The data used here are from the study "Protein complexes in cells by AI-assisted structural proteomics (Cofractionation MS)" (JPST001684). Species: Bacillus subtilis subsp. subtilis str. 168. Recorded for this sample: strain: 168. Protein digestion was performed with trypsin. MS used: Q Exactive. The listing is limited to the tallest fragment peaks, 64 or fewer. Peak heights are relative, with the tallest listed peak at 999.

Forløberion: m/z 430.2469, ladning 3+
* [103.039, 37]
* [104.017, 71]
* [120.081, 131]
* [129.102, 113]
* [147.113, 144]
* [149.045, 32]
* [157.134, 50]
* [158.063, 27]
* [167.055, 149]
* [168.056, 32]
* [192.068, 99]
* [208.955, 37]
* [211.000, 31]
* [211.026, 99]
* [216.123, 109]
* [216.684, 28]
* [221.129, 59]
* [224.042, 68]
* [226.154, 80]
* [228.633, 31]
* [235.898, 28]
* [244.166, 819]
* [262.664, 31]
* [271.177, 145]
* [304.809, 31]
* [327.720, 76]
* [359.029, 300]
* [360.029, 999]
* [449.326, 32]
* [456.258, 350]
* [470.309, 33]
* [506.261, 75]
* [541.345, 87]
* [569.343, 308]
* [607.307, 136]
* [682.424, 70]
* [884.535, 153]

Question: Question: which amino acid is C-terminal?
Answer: Lysine (K).

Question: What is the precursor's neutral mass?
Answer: Applying (m/z − 1.00728) × 3 yields 1287.719 Da.

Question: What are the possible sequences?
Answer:
- ALRDILTFDPK	99%

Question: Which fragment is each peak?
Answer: imm. F at 120.08, y1-H2O at 129.10, y1 at 147.11, a2 at 157.13, y2-H2O at 226.15, b4++ at 228.63, y2 at 244.17, b4 at 456.26, y4 at 506.26, a5 at 541.35, b5 at 569.34, y5 at 607.31, b6 at 682.42

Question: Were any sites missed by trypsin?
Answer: After R3; 1 in total.